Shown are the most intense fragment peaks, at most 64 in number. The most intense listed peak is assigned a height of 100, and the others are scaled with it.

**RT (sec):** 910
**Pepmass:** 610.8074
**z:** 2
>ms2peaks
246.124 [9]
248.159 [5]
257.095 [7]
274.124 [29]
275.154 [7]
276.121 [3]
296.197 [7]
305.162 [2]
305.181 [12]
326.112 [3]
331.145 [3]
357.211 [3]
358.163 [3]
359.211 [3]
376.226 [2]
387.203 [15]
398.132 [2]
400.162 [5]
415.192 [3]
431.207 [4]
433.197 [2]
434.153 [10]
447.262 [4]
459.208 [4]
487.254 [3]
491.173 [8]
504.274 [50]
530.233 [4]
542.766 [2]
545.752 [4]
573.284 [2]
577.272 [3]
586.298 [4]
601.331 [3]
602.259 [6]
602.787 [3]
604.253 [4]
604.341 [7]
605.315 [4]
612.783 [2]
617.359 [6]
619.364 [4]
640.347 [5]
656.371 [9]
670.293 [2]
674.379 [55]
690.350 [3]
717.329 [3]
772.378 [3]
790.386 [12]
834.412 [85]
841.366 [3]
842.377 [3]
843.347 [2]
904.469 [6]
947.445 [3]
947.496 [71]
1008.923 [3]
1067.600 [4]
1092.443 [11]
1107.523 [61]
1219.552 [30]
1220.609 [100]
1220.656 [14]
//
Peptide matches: {"IC(cam)LC(cam)GIGAAGTK": 0.99}
Modified residues: carbamidomethylation on C2 and carbamidomethylation on C4 | Monoisotopic mass: 1219.6053 Da | Precursor mass error: -4.1 ppm | Cleavages seen: 8 of 11 | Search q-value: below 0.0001 | Protein: Tubulin/FtsZ GTPase (Amuc_0152, B2ULV2) | Neutral mass: 1219.600 Da
Fragment assignments: 246.124 (a2), 248.159 (y2), 274.124 (b2), 305.181 (y3), 331.145 (int. LC(cam)G), 359.211 (a3), 387.203 (b3), 434.153 (int. C(cam)LC(cam)), 487.254 (y6-17), 491.173 (int. C(cam)LC(cam)G), 504.274 (y6), 545.752 (y11-17^2), 604.253 (b5), 617.359 (y7), 656.371 (y8-18), 674.379 (y8), 717.329 (b6), 834.412 (y9), 947.496 (y10), 1107.523 (y11), 1220.609 (precursor)

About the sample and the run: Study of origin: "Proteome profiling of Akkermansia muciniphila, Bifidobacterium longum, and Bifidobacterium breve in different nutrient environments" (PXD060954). Taxon: Akkermansia muciniphila ATCC BAA-835. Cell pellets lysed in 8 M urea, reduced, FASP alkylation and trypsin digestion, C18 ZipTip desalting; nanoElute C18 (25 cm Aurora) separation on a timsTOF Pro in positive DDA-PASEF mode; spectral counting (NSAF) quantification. Protease: trypsin. For these measurements the instrument was timsTOF Pro.